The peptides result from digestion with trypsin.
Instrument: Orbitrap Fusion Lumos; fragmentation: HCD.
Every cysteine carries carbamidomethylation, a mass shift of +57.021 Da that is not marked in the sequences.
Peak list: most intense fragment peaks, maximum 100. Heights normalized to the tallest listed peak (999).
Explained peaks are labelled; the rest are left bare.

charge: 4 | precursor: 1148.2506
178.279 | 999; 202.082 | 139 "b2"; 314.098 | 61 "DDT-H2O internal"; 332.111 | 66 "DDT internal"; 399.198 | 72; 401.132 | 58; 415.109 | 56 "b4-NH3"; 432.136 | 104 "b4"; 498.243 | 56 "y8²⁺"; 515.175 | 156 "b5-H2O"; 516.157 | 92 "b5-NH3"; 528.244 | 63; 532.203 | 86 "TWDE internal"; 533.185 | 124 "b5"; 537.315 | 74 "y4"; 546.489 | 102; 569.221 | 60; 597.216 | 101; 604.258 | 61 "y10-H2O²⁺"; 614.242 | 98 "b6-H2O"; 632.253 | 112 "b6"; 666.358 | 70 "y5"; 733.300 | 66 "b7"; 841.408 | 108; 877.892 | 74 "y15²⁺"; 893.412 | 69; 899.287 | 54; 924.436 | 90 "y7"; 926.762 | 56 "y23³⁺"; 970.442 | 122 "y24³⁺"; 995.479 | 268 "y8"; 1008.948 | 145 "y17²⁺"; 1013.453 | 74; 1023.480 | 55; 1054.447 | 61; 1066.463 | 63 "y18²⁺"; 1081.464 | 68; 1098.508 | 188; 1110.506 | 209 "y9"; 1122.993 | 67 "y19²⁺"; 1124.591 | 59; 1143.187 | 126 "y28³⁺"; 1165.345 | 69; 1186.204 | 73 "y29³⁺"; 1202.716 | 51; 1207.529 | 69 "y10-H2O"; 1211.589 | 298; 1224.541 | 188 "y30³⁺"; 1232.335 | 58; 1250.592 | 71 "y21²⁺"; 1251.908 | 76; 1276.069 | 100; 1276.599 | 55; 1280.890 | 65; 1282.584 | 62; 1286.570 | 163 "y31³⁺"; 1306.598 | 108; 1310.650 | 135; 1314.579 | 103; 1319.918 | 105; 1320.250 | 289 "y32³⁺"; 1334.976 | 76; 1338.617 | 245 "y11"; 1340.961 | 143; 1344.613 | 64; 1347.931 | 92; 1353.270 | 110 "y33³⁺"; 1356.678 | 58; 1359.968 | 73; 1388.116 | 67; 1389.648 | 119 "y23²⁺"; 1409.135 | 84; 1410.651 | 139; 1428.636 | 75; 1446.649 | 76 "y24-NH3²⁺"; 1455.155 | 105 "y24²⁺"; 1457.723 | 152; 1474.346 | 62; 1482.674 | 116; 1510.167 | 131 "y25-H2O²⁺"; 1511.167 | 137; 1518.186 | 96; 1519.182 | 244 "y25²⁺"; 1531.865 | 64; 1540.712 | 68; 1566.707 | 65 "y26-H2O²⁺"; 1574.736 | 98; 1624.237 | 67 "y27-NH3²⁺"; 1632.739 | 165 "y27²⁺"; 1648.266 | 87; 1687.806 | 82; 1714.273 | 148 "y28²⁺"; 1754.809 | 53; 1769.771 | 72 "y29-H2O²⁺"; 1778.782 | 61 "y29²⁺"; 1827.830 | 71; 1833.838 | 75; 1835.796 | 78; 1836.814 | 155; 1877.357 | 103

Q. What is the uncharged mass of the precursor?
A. 4588.973 Da, where the mass equals 4 times (m/z − 1.00728).

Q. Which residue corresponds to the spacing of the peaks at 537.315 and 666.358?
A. The step is 129.043; glutamate (E) has residue mass 129.043 and matches it.

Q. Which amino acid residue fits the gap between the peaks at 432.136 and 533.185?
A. Gap 101.049: threonine (T), residue mass 101.048.

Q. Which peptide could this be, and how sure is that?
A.
* NSDDTVTWDEYNIQMYDRVIDFDEN[Deamidated]TALDDAEEESFRK: 85%
* something else: 15%